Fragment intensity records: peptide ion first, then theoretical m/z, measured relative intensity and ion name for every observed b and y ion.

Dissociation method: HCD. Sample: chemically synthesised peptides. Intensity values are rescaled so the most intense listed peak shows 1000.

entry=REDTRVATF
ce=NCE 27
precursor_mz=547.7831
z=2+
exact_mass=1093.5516
MZ, RelativeIntensity, assignment
166.086, 60, y1
267.134, 90, y2
286.151, 30, b2
329.667, 90, b5 2+
379.201, 40, b6 2+
401.178, 930, b3
414.720, 80, b7 2+
465.244, 180, b8 2+
502.226, 20, b4
593.341, 20, y5
694.388, 1000, y6
809.415, 50, y7
938.458, 60, y8

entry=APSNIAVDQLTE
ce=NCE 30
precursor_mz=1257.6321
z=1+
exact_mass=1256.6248
MZ, RelativeIntensity, assignment
169.097, 50, b2
370.172, 340, b4
483.256, 1000, b5
554.293, 490, b6
653.362, 380, b7
768.389, 310, b8
896.447, 240, b9
1009.531, 190, b10

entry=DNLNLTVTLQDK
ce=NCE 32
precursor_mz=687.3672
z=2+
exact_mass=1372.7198
MZ, RelativeIntensity, assignment
147.113, 50, y1
230.077, 1000, b2
262.140, 130, y2
343.161, 160, b3
390.198, 190, y3
457.204, 120, b4
503.282, 200, y4
570.288, 110, b5
604.330, 420, y5
703.398, 320, y6
804.446, 680, y7
917.530, 310, y8
1031.573, 400, y9
1144.657, 100, y10

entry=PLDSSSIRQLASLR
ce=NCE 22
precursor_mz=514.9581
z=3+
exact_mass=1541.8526
MZ, RelativeIntensity, assignment
211.144, 167, b2
609.352, 167, y11 2+
666.865, 1000, y12 2+
723.407, 333, y13 2+

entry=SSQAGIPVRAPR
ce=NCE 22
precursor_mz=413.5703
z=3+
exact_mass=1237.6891
MZ, RelativeIntensity, assignment
175.071, 120, b2
303.130, 40, b3
348.219, 210, y6 2+
374.167, 40, b4
404.761, 30, y7 2+
433.272, 540, y8 2+
468.791, 1000, y9 2+
532.820, 730, y10 2+
576.336, 60, y11 2+

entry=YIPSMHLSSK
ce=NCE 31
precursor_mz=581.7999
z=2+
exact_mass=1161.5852
MZ, RelativeIntensity, assignment
147.113, 60, y1
234.145, 20, y2
277.155, 80, b2
321.177, 30, y3
395.200, 30, y7 2+
434.261, 30, y4
443.726, 1000, y8 2+
500.268, 20, y9 2+
571.320, 70, y5
702.360, 70, y6
789.392, 140, y7
886.445, 790, y8

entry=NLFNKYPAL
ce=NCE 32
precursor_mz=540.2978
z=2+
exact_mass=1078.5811
MZ, RelativeIntensity, assignment
132.102, 540, y1
203.139, 70, y2
228.134, 810, b2
300.192, 1000, y3
375.203, 410, b3
463.255, 610, y4
474.751, 70, b8 2+
489.246, 100, b4
591.350, 260, y5
617.341, 150, b5
705.393, 410, y6
780.404, 620, b6
852.461, 570, y7
948.494, 180, b8